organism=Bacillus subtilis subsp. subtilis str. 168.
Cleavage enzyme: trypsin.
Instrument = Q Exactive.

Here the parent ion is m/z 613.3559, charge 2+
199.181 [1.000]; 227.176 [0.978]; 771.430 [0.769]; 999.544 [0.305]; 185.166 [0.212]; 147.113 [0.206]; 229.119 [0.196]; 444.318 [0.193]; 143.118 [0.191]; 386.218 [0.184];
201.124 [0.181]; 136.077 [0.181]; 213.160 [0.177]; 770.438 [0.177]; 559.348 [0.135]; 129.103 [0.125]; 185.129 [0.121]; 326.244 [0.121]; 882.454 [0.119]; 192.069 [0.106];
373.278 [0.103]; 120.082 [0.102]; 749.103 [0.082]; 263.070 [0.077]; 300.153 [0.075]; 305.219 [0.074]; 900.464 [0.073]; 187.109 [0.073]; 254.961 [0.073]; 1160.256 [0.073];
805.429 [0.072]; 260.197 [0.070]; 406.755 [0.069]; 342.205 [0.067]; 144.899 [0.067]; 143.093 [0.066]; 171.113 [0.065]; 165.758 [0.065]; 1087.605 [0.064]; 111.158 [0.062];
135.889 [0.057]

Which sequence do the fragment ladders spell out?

With a charge of 2+, the precursor at m/z 613.3559 amounts to 1224.697 Da as a neutral molecule.

y ions, from the C-terminus, starting at water plus a proton (19.018):
y1 147.113: +128.095 = K
y2 260.197: +113.084 = L/I
y3 373.278: +113.081 = L/I
y4 444.318: +71.040 = A
y5 559.348: +115.030 = a mass that would fit D
y7 771.430: +212.082 = possibly D + P
y8 900.464: +129.034 = E
y9 999.544: +99.080 = V
Subtracting the last y ion from MH+: 226.16 = a mass that would fit L/I + L/I

For the b series, read from the N-terminus and start from a proton (1.007):
b2 227.176: +226.169 = a mass that would fit L/I + L/I
b3 326.244: +99.068 = V

Putting the steps together: [gap 226.169]VE[gap 212.082][gap 115.030]ALLK. This is not a full sequence. I and L are not distinguished.

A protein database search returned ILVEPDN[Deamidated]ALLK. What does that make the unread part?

226.169: IL, 226.168 by calculation
212.082: PD, 212.080 by calculation
115.030: N[Deamidated], 115.027 by calculation
The whole peptide comes to 1224.697 Da, against 1224.697 measured.

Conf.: 0.99
Ions assigned:
  129.103 y1-18
  147.113 y1
  185.129 internal AL
  185.166 internal LV-28
  199.181 a2
  201.124 internal VE-28
  213.160 internal LV
  227.176 b2
  229.119 internal VE
  260.197 y2
  326.244 b3
  342.205 internal LVE
  373.278 y3
  386.218 y7^2
  444.318 y4
  559.348 y5
  771.430 y7
  882.454 y8-18
  900.464 y8
  999.544 y9